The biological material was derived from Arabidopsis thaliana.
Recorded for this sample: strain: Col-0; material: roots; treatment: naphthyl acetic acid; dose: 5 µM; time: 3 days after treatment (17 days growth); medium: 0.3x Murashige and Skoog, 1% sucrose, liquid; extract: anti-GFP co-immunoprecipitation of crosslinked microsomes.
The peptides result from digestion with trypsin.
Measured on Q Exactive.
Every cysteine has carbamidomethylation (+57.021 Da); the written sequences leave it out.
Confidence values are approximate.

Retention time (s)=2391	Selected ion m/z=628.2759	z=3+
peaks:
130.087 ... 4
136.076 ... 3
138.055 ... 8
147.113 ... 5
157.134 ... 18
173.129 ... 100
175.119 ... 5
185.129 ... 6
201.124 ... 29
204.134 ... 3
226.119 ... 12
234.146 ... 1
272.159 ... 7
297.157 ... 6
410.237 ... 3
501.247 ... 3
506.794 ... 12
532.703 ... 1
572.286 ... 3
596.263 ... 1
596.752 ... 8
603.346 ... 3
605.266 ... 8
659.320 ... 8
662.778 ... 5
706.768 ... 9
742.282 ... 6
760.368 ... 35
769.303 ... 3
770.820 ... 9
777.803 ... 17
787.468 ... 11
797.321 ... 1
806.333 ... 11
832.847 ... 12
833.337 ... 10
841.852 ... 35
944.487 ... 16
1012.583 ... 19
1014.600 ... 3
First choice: SLAASEDQENGNPGSLAGK plus a calcium ion in place of two protons (+37.947 Da), site not determined
Estimated confidence: low
Next best: SLAEM(ox)MNREEAEAEEK - very low
Neutral mass: 1881.806 Da
Assignments (first sequence): a2 = 173.129; y17++ = 841.852; b2 = 201.124; LA-CO internal = 157.134; y17-H2O++ = 832.847; y16++ = 806.333; y17-NH3++ = 833.337; y15++ = 770.820; y12++ = 605.266; y12-NH3++ = 596.752; b3 = 272.159; LA internal = 185.129; y1 = 147.113; y13++ = 662.778; y1-NH3 = 130.087; y2 = 204.134; y12-H2O++ = 596.263; y16-H2O++ = 797.321